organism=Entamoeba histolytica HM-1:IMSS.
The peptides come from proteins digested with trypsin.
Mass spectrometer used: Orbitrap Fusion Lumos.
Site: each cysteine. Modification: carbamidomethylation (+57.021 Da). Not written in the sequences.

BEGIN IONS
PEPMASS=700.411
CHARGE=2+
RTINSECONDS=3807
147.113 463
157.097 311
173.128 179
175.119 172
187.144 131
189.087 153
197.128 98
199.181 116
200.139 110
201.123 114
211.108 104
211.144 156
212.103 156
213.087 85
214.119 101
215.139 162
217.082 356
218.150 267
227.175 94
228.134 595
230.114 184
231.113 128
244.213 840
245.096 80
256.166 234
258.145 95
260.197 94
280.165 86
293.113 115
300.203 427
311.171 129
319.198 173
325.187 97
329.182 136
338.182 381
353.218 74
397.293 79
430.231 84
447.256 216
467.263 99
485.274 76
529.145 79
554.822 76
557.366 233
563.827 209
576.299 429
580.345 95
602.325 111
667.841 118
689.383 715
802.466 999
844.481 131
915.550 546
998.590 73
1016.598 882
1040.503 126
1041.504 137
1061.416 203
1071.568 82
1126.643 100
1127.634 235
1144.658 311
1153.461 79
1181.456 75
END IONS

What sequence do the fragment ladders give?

Converting the precursor at m/z 700.411 (2+) to neutral mass gives 1398.807 Da.

Starting from water plus a proton (19.018), the y series reads from the C-terminus:
y1 147.113: +128.095 = K
y2 218.150: +71.037 = A
y3 319.198: +101.048 = T
y4 447.256: +128.058 = Q
y5 576.299: +129.043 = E
y6 689.383: +113.084 = L/I
y7 802.466: +113.083 = L/I
y8 915.550: +113.084 = L/I
y9 1016.598: +101.048 = T
y10 1144.658: +128.060 = Q
Difference between MH+ and the last y ion: 255.16 = possibly R + V

b ladder, read from the N-terminal end, beginning with a proton (1.007):
b(n) 157.097: +156.090 = possibly R, or G + V
b(n) 256.166: +99.069 = V
b(n) 485.274: +229.108 = possibly Q + T

Together the steps give <gap 156.090>VQTLLLEQTAK, with each open stretch written as its mass. Leu and Ile weigh the same, so both are written L.

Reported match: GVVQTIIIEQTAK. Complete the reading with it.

The gap of 156.090 is GV, calculated 156.090.
Peptide mass: 1398.808 Da (calculated).

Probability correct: 0.99
Fragment ions:
- 147.113: y1
- 157.097: b2
- 187.144: int(TI-CO)
- 197.128: int(TI-H2O)
- 199.181: int(II-CO)
- 200.139: y2-H2O
- 201.123: y2-NH3
- 212.103: int(QT-H2O)
- 215.139: int(TI)
- 218.150: y2
- 227.175: int(II)
- 228.134: int(VQ)
- 230.114: int(QT)
- 256.166: b3
- 311.171: int(VQT-H2O)
- 319.198: y3
- 329.182: int(VQT)
- 430.231: y4-NH3
- 447.256: y4
- 467.263: b5-H2O
- 485.274: b5
- 563.827: y10-H2O²⁺
- 576.299: y5
- 580.345: b6-H2O
- 689.383: y6
- 802.466: y7
- 915.550: y8
- 998.590: y9-H2O
- 1016.598: y9
- 1126.643: y10-H2O
- 1127.634: y10-NH3
- 1144.658: y10